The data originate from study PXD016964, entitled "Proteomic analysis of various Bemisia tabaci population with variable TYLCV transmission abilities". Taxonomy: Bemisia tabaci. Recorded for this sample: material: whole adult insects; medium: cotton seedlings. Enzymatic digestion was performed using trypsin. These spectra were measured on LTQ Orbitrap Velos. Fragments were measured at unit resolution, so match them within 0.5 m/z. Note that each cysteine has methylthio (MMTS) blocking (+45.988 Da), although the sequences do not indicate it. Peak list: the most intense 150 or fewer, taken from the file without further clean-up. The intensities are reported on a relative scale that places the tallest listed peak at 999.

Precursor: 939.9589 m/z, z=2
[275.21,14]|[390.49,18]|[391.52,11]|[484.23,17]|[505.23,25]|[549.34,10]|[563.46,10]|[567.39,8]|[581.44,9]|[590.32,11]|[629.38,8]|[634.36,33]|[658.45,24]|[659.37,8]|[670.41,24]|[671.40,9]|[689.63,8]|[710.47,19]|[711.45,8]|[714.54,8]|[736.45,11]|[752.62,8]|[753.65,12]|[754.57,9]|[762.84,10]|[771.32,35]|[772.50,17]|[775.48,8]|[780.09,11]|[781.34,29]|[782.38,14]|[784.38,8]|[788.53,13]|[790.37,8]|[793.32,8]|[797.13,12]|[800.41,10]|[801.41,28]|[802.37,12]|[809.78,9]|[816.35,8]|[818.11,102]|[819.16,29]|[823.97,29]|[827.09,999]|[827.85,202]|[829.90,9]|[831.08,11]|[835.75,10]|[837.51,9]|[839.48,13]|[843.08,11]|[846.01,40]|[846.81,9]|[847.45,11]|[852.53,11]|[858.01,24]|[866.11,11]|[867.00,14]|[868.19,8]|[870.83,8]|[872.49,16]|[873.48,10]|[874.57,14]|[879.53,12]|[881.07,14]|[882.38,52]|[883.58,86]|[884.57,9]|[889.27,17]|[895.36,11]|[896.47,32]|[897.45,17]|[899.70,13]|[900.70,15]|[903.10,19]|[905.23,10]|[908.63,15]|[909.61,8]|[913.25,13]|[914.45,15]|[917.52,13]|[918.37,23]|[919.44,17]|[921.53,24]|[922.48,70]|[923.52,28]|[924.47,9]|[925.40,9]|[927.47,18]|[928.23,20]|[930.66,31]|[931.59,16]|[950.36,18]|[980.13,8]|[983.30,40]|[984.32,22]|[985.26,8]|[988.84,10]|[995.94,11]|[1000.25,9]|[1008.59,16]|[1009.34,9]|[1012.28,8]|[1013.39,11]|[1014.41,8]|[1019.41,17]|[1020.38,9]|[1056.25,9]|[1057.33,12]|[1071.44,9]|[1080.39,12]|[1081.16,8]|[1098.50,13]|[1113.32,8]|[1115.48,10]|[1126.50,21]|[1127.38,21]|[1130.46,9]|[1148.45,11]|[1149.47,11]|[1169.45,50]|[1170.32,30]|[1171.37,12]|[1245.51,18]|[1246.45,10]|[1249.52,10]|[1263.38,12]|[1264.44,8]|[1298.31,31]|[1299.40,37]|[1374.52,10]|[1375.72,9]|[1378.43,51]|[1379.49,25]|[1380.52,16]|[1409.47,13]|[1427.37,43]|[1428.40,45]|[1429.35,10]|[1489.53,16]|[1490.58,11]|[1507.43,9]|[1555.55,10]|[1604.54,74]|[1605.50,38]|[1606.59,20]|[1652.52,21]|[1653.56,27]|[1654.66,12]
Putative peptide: ILPKEEWTTFEDDQK [99%]
Molecular formula: C85H127N19O29
Error: -0.8 ppm
Matched intensity: 46%
Cleavages seen: 11 of 14
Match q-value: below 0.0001
From protein: Cytochrome b-c1 complex subunit 7 (BEMITA_LOCUS4059, A0A9P0EYU3)
Protein positions: 77-91
Precursor neutral mass: 1877.903 Da
Order not fixed by the main ion series: P3-K4, Q14-K15
Matched peaks: 505.23 y4, 634.36 y5, 781.34 y6, 782.38 y6 13C, 818.11 y13-H2O 2+, 827.09 y13 2+, 882.38 y7, 883.58 y14 2+, 896.47 b7, 897.45 b7 13C, 983.30 y8, 984.32 y8 13C, 1169.45 y9, 1170.32 y9 13C, 1298.31 y10, 1427.37 y11, 1428.40 y11 13C, 1604.54 b13, 1605.50 b13 13C, 1652.52 y13